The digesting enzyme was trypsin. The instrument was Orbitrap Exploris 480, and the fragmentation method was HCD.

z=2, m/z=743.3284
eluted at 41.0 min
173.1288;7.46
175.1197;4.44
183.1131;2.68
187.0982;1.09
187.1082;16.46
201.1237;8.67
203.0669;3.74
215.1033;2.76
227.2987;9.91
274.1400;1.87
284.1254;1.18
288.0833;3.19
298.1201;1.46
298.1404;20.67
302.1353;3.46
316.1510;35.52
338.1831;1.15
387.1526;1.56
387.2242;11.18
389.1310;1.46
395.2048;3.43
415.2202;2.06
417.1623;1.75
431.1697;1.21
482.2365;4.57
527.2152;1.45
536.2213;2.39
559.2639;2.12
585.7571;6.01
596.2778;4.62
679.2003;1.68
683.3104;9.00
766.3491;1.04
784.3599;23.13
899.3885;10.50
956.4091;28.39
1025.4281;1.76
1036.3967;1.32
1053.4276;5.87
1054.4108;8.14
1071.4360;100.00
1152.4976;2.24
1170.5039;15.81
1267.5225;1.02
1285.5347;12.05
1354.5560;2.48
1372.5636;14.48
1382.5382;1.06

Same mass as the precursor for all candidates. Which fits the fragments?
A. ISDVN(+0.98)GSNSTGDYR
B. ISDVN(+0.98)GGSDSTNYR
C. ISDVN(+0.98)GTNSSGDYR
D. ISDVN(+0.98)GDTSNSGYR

D
Ion matches (b and y): 13 for A, 13 for B, 13 for C and 18 for D.

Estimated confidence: 0.99
Fragment ions: 173.1288 is a_2; 175.1197 is y_1; 183.1131 is b_2-H2O; 187.1082 is int DV-CO; 201.1237 is b_2; 203.0669 is int SD; 215.1033 is int DV; 284.1254 is int SDV-H2O; 288.0833 is int N(+0.98)GD; 298.1404 is b_3-H2O; 302.1353 is int SDV; 316.1510 is b_3; 338.1831 is y_2; 387.1526 is int DVN(+0.98)G; 387.2242 is a_4; 389.1310 is int N(+0.98)GDT; 395.2048 is y_3; 415.2202 is b_4; 417.1623 is int SDVN(+0.98); 482.2365 is y_4; 527.2152 is y_10-H2O^2; 536.2213 is y_10^2; 585.7571 is y_11^2; 596.2778 is y_5; 683.3104 is y_6; 766.3491 is y_7-H2O; 784.3599 is y_7; 899.3885 is y_8; 956.4091 is y_9; 1053.4276 is y_10-H2O; 1054.4108 is y_10-NH3; 1071.4360 is y_10; 1152.4976 is y_11-H2O; 1170.5039 is y_11; 1267.5225 is y_12-H2O; 1285.5347 is y_12; 1354.5560 is y_13-H2O; 1372.5636 is y_13